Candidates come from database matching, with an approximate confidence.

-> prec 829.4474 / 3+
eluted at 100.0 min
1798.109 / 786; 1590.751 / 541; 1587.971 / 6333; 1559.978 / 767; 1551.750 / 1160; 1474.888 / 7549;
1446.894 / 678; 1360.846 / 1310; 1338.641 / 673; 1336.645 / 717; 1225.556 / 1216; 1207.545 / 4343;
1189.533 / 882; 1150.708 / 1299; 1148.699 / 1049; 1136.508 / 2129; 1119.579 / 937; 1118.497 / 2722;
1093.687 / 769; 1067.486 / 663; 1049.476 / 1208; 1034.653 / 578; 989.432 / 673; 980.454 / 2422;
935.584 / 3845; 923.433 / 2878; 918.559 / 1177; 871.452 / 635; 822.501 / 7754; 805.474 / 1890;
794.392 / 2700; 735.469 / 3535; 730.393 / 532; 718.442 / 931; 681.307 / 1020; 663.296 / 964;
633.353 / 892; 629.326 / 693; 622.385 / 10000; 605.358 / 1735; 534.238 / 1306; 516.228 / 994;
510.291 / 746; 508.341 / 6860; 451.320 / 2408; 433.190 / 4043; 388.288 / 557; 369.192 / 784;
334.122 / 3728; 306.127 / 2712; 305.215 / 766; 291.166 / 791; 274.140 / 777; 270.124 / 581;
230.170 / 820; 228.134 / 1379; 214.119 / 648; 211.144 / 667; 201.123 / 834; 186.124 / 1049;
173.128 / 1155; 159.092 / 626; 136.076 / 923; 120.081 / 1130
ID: M(ox)WVTFLEGSSALNVLSLNGK(tmtpro)
P(correct): 50%
Other possibilities: MW(ox)VTFLEGSSALNVLSLNGK(tmtpro) (45%)
The site of the modification is ambiguous.
Protein: Synaptojanin-1 (Synj1, Q62910)
Assignments, assuming the first:
- y3, 622.385
- y5, 822.501
- y2, 508.341
- b11-H2O, 1207.545
- b3, 433.190
- y6, 935.584
- b2, 334.122
- y4, 735.469
- b7, 923.433
- a2, 306.127
- b6, 794.392
- b8, 980.454
- y1, 451.320
- b10-H2O, 1136.508
- y5-NH3, 805.474
- y3-NH3, 605.358
- int. LN, 228.134
- b4, 534.238
- b11, 1225.556
- b9-H2O, 1049.476
- y6-NH3, 918.559
- b14, 1551.750
- int. VT-CO, 173.128
- imm. F, 120.081
- y8, 1148.699
- int. NV-CO, 186.124
- b5, 681.307
- b4-H2O, 516.228
- b5-H2O, 663.296
- y4-NH3, 718.442
- int. VT, 201.123
- b3-CH4SO, 369.192
- whole tag, 305.215
- b12, 1338.641
- b9, 1067.486
- int. NV, 214.119
- imm. W, 159.092
- b2-CH4SO, 270.124
- y7, 1034.653
- b6-CH4SO, 730.393

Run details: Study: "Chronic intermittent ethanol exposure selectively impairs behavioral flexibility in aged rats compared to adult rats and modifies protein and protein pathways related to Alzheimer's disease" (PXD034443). The sample originates from Rattus norvegicus. Sample details: material: hippocampus; time: young adult (8 weeks old at start); tmt mix: ethanol gavage and water gavage rats; fraction: 13. Proteolysis was carried out with trypsin. Spectra were acquired on Q Exactive HF.